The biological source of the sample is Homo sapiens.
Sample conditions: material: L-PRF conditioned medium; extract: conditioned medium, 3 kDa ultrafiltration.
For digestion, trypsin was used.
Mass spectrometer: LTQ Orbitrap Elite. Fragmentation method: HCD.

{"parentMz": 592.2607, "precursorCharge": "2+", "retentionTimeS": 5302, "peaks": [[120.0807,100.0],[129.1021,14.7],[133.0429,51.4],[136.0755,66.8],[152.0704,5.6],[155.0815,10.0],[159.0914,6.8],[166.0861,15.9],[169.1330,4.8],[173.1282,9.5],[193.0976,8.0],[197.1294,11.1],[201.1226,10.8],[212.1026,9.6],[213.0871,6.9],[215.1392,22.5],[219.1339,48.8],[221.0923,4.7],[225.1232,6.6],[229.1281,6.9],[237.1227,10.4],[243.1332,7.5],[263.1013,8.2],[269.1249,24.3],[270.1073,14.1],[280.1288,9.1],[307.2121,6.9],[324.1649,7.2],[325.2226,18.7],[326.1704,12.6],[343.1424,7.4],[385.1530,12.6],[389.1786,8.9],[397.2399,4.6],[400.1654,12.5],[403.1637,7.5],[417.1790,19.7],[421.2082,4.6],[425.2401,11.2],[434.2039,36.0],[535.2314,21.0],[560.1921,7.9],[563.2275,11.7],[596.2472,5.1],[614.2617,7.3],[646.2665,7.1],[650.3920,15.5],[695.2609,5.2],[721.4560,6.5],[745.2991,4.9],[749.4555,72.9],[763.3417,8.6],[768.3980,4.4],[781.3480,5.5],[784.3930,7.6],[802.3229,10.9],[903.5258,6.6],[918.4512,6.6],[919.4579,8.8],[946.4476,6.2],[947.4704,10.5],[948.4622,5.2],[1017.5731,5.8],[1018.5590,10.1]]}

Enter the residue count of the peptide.
The peptide is 11 residues long.

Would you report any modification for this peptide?
Yes, list carbamidomethylation on C3.

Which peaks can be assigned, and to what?
y2: 219.1339
y8: 781.3480
b2: 243.1332
b3: 403.1637
b6: 614.2617
b7: 745.2991
b8: 802.3229
y2-H2O: 201.1226
y4-H2O: 421.2082
y8-H2O: 763.3417
b2-H2O: 225.1232
b3-H2O: 385.1530
b6-H2O: 596.2472
a2: 215.1392
internal-PGG: 212.1026
internal-PGGM: 343.1424
internal-PGGMG: 400.1654
internal-PGGMGY: 563.2275
imm. C(cam): 133.0429
imm. Y: 136.0755

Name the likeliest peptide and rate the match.
EIC[+57.0215]PGGMGYTV (0.99)

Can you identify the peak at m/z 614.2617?
What appears at m/z 614.2617 is b6, namely the first 6 residues (EICPGG), charge 1+.

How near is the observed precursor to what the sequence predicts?
That is an error of +1.6 ppm, since the calculated m/z is 592.2597.

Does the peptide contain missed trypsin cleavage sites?
None were missed.

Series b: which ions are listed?
b2, b3, b6, b7 and b8.